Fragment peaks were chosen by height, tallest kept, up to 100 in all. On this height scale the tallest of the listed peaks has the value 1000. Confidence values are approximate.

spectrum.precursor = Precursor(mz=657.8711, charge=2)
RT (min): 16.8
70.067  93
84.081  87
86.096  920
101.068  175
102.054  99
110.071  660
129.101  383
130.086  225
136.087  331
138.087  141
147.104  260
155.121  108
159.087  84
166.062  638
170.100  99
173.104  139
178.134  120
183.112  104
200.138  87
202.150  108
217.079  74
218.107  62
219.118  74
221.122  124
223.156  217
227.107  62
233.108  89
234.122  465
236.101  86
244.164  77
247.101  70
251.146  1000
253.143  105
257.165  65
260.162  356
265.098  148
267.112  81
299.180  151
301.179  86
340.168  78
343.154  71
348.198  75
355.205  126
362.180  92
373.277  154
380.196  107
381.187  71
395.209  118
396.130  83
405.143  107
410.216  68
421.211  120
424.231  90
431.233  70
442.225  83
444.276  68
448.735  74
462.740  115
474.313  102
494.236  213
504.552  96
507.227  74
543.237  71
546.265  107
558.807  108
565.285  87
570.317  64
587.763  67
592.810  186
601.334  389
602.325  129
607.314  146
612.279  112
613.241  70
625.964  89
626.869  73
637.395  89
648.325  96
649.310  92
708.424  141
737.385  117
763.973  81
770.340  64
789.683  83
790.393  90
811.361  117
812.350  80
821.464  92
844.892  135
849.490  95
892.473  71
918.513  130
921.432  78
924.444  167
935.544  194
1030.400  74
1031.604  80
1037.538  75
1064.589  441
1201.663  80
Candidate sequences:
* IHENLAYTLLK (0.99)
Modifications: none
Elemental formula: C61H99N15O17
Calculated mass: 1313.7343 Da
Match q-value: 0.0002
Taxon: Apis mellifera
Measured neutral mass: 1313.728 Da
Peak annotations: {"84.081": "immonium K-NH3", "86.096": "immonium L/I", "102.054": "immonium E", "110.071": "immonium H", "129.101": "y1-H2O", "130.086": "y1-NH3", "223.156": "a2", "251.146": "b2", "362.180": "b3-H2O", "373.277": "y3", "380.196": "b3", "421.211": "b7^2+", "462.740": "b8-H2O^2+", "474.313": "y4", "494.236": "b4", "592.810": "y10-NH3^2+", "601.334": "y10^2+", "607.314": "b5", "637.395": "y5", "708.424": "y6", "918.513": "y8-NH3", "924.444": "b8-H2O", "935.544": "y8", "1037.538": "b9-H2O", "1064.589": "y9", "1201.663": "y10"}

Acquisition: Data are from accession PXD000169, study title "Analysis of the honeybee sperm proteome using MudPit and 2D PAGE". The sample comes from Apis mellifera. Experimental condition: material: sperm; time: adult male, 2-3 weeks after emergence; method: MudPIT, strong cation exchange then C18, Agilent QTOF. Protease for the digest: trypsin.